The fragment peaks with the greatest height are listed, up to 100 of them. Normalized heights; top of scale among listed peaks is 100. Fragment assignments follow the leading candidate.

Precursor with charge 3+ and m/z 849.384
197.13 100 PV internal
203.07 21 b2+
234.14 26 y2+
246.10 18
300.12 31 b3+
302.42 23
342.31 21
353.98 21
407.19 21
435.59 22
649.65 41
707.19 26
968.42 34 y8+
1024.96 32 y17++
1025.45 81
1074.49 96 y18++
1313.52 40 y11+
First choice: SDPVVSYRETVSEESDQMC(cam)LSK
P(correct): 0.90
Modified residues: carbamidomethylation on C19
Chemical formula: C104H168N28O42S2
Calculated mass: 2545.1312 Da
Bond coverage: 7 of 21
From protein: Elongation factor 2 (ef2, A0A1S3PAT0)
Location: 418-439

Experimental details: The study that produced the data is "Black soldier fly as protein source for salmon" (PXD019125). The biological source of the sample is Salmo salar. Recorded for this sample: material: skin mucus; time: 7 weeks of feeding. Peptides were generated by digestion with trypsin. Setup: Q Exactive, HCD.